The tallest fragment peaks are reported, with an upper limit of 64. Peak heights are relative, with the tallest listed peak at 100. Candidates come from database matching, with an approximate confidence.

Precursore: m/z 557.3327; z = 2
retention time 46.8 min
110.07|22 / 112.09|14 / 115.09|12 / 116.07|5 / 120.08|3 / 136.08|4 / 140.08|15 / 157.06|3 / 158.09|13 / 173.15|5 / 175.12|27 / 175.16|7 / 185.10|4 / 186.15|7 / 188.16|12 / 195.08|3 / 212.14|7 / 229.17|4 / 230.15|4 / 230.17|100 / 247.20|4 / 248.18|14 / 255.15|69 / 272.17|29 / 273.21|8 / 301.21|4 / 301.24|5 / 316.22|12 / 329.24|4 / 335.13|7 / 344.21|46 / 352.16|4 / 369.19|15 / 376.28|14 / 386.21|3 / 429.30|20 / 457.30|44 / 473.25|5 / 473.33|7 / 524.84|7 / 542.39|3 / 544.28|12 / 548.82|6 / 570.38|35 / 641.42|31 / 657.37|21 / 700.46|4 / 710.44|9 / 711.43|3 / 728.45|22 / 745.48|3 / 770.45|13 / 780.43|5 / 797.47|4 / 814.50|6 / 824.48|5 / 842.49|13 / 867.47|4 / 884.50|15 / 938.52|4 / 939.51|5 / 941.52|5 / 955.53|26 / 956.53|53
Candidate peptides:
1. (tmt)-NILASNPR (0.99)
Modifications: a TMT 6/10/11-plex tag on the N-terminus
Chemical formula: C45[13C]4H85N14[15N]O14
Monoisotopic mass: 1112.6505 Da
Cleavages seen: 7 of 7
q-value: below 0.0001
Order taken from the database: none
Fragment assignments:
110.07|22 "none" / 112.09|14 "imm(R-NH3)" / 115.09|12 "none" / 116.07|5 "none" / 120.08|3 "none" / 136.08|4 "none" / 140.08|15 "none" / 157.06|3 "none" / 158.09|13 "y1-NH3" / 173.15|5 "none" / 175.12|27 "y1" / 175.16|7 "none" / 185.10|4 "none" / 186.15|7 "none" / 188.16|12 "none" / 195.08|3 "none" / 212.14|7 "none" / 229.17|4 "none" / 230.15|4 "none" / 230.17|100 "intact tag" / 247.20|4 "none" / 248.18|14 "none" / 255.15|69 "y2-NH3" / 272.17|29 "y2" / 273.21|8 "none" / 301.21|4 "none" / 301.24|5 "none" / 316.22|12 "a1" / 329.24|4 "none" / 335.13|7 "none" / 344.21|46 "b1" / 352.16|4 "none" / 369.19|15 "y3-NH3" / 376.28|14 "none" / 386.21|3 "y3" / 429.30|20 "a2" / 457.30|44 "b2" / 473.25|5 "y4" / 473.33|7 "none" / 524.84|7 "none" / 542.39|3 "a3" / 544.28|12 "y5" / 548.82|6 "precursor-NH3²⁺" / 570.38|35 "b3" / 641.42|31 "b4" / 657.37|21 "y6" / 700.46|4 "a5" / 710.44|9 "b5-H2O" / 711.43|3 "none" / 728.45|22 "b5" / 745.48|3 "none" / 770.45|13 "y7" / 780.43|5 "none" / 797.47|4 "none" / 814.50|6 "a6" / 824.48|5 "b6-H2O" / 842.49|13 "b6" / 867.47|4 "none" / 884.50|15 "none" / 938.52|4 "none" / 939.51|5 "none" / 941.52|5 "none" / 955.53|26 "none" / 956.53|53 "none"

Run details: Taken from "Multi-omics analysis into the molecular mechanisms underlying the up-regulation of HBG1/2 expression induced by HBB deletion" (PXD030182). Sample origin: Homo sapiens. The protease here was trypsin. Fragmentation by HCD; spectra measured on LTQ Orbitrap.